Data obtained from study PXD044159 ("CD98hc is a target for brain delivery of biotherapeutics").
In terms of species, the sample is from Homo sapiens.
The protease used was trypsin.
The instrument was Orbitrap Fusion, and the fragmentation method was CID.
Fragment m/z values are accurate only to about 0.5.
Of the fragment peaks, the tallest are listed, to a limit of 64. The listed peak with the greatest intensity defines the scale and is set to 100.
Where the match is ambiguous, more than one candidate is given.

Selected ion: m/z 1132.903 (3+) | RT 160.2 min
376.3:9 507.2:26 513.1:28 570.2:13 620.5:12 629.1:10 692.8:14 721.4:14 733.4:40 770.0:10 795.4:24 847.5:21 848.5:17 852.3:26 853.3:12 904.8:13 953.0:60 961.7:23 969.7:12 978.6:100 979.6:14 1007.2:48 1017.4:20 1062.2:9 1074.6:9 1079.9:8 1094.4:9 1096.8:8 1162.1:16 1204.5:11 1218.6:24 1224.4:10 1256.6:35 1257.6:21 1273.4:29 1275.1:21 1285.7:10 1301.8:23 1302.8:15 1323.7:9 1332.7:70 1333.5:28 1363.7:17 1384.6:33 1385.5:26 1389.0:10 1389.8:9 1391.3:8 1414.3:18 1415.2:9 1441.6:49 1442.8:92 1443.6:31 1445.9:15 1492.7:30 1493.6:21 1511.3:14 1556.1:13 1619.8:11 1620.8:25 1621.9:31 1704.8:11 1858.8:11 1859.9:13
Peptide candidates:
* [TMT6plex]-GPEGPQGPP[Oxidation]GHQGPPGPDEC[Carbamidomethyl]EILDIIMK[TMT6plex] | favoured
Observed mass: 3395.687 Da
Peak labels: y1 = 376.3, y2 = 507.2, b3 = 513.1, b4 = 570.2, b12(2+) = 692.8, b13(2+) = 721.4, y4 = 733.4, b14(2+) = 770.0, b6 = 795.4, b7 = 852.3, b7 13C = 853.3, b18(2+) = 953.0, y15(2+) = 978.6, y16(2+) = 1007.2, b19(2+) = 1017.4, y7 = 1074.6, b21(2+) = 1162.1, b22(2+) = 1218.6, y20(2+) = 1224.4, b11 = 1256.6, b11 13C = 1257.6, y21(2+) = 1273.4, b23(2+) = 1275.1, y22(2+) = 1301.8, b24-H2O(2+) = 1323.7, b24(2+) = 1332.7, y9 = 1363.7, b12 = 1384.6, b12 13C = 1385.5, b25(2+) = 1389.0, y24(2+) = 1414.3, b13 = 1441.6, y25(2+) = 1442.8, b26(2+) = 1445.9, y10 = 1492.7, y10 13C = 1493.6, b27(2+) = 1511.3, y27(2+) = 1556.1, y12 = 1704.8, y14 = 1858.8, y14 13C = 1859.9